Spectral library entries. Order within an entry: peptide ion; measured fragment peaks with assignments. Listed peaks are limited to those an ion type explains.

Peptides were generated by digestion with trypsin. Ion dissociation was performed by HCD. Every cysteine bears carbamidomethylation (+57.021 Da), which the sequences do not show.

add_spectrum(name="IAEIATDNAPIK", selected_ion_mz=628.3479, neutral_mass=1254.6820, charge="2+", data=[(147.11, 330, "y1"), (157.13, 505, "a2"), (185.13, 863, "b2"), (201.09, 291, "internal AE"), (215.14, 220, "internal EI-CO"), (243.13, 49, "internal EI"), (260.20, 50, "y2"), (286.18, 58, "a3"), (296.16, 38, "b3-H2O"), (314.17, 679, "b3"), (357.25, 684, "y3"), (385.21, 69, "internal AEIA"), (428.29, 137, "y4"), (542.33, 189, "y5"), (657.35, 314, "y6"), (758.41, 631, "y7"), (811.44, 52, "y8-H2O"), (829.44, 999, "y8"), (942.52, 404, "y9"), (1053.55, 59, "y10-H2O"), (1071.57, 344, "y10"), (1142.60, 184, "y11")])
Confidence in the match: 0.99

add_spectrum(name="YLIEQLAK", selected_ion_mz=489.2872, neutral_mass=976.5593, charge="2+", data=[(147.11, 98, "y1"), (185.13, 14, "internal LA"), (199.18, 70, "internal LI-CO"), (200.14, 12, "y2-H2O"), (201.12, 18, "y2-NH3"), (214.16, 16, "internal QL-CO"), (215.14, 17, "internal IE-CO"), (218.15, 141, "y2"), (227.17, 14, "internal LI"), (240.10, 22, "internal EQ-H2O"), (242.15, 57, "internal QL"), (243.13, 70, "internal IE"), (249.16, 999, "a2"), (258.11, 89, "internal EQ"), (277.15, 248, "b2"), (313.19, 14, "internal QLA"), (331.23, 153, "y3"), (353.18, 97, "internal IEQ-H2O"), (371.19, 394, "internal IEQ"), (441.28, 56, "y4-H2O"), (459.29, 156, "y4"), (484.28, 109, "internal LIEQ"), (570.32, 71, "y5-H2O"), (588.33, 321, "y5"), (701.42, 839, "y6"), (814.50, 195, "y7")])
Confidence in the match: 0.99

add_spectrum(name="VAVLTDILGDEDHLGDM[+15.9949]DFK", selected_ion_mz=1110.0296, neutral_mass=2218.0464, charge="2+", data=[(143.12, 136, "a2"), (171.11, 674, "b2"), (185.16, 113, "internal VL-CO"), (213.16, 129, "internal VL"), (270.18, 999, "b3"), (284.20, 160, "internal AVL"), (294.18, 470, "y2"), (312.16, 123, "internal LTD-H2O"), (330.17, 350, "internal LTD"), (355.27, 135, "a4"), (383.27, 231, "b4"), (385.25, 110, "internal AVLT"), (429.23, 227, "internal VLTD"), (443.25, 177, "internal LTDI"), (466.30, 103, "b5-H2O"), (484.31, 115, "b5"), (492.25, 101, "y4-CH4SO"), (556.24, 140, "y4"), (581.33, 181, "b6-H2O"), (599.34, 559, "b6"), (664.29, 203, "y6-CH4SO"), (694.42, 120, "b7-H2O"), (712.42, 252, "b7"), (728.29, 325, "y6"), (777.38, 150, "y7-CH4SO"), (841.38, 230, "y7"), (914.44, 203, "y8-CH4SO"), (978.44, 316, "y8"), (1078.03, 104, "precursor-CH4SO 2+"), (1093.46, 121, "y9"), (1158.51, 124, "y10-CH4SO"), (1222.51, 115, "y10"), (1330.55, 507, "y12-CH4SO"), (1337.52, 109, "y11"), (1376.53, 129, "y12-H2O"), (1394.55, 713, "y12"), (1443.63, 390, "y13-CH4SO"), (1507.64, 418, "y13"), (1508.64, 499, "y13 iso1"), (1620.71, 111, "y14"), (1621.72, 144, "y14 iso1"), (1671.75, 132, "y15-CH4SO"), (1735.75, 149, "y15"), (1736.75, 196, "y15 iso1"), (1772.80, 162, "y16-CH4SO"), (1836.79, 217, "y16")])
Confidence in the match: 0.99